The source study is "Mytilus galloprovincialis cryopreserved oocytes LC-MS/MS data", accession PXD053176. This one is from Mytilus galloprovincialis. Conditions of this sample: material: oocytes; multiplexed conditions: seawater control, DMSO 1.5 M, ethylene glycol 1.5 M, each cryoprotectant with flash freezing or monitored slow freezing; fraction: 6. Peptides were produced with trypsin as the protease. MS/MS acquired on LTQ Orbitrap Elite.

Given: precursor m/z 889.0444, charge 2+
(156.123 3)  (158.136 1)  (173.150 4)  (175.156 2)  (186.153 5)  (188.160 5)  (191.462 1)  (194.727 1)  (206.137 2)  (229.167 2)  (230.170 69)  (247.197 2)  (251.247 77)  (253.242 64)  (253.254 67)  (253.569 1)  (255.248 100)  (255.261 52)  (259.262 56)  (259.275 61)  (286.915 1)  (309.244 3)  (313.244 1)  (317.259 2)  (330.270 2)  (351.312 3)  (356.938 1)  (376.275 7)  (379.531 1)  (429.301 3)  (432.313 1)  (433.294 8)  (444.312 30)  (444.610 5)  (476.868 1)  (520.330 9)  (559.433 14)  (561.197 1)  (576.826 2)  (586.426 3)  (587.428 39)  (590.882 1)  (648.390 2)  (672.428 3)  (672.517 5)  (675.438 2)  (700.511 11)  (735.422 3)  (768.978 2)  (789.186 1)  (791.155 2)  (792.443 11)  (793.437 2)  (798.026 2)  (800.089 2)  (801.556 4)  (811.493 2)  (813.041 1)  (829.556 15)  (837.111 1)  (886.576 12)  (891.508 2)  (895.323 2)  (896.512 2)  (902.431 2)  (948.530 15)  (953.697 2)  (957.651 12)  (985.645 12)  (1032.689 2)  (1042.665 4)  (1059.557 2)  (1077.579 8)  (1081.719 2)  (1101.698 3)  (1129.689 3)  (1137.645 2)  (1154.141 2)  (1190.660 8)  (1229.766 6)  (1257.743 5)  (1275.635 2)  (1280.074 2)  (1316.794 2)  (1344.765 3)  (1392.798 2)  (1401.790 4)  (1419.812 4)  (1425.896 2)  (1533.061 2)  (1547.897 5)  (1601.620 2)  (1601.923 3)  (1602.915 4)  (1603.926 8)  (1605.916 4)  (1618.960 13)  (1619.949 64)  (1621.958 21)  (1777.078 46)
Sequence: (tmt)-K(tmt)IEGVGSQSGK(tmt)
Assignment confidence: 99%
Modified residues: a TMT 6/10/11-plex tag on the N-terminus, a TMT 6/10/11-plex tag on K1 and a TMT 6/10/11-plex tag on K11 | Error: +1.6 ppm | Matched intensity: 31% | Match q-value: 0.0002 | Protein match: Peptidyl-prolyl cis-trans isomerase (MGAL_10B026660, A0A8B6BIH5) | Location: 155-165 | Organism: Mytilus galloprovincialis | Neutral mass: 1776.074 Da | Residues the ladder does not order: none
Fragment ions: 230.17 -> tag ion, 376.28 -> y1+, 433.29 -> y2+, 520.33 -> y3+, 559.43 -> a1+, 587.43 -> b1+, 648.39 -> y4+, 672.52 -> a2+, 700.51 -> b2+, 735.42 -> y5+, 792.44 -> y6+, 801.56 -> a3+, 829.56 -> b3+, 886.58 -> b4+, 891.51 -> y7+, 948.53 -> y8+, 957.65 -> a5+, 985.65 -> b5+, 1042.67 -> b6+, 1059.56 -> y9-H2O+, 1077.58 -> y9+, 1101.70 -> a7+, 1129.69 -> b7+, 1190.66 -> y10+, 1229.77 -> a8+, 1257.74 -> b8+, 1401.79 -> b10+, 1777.08 -> p+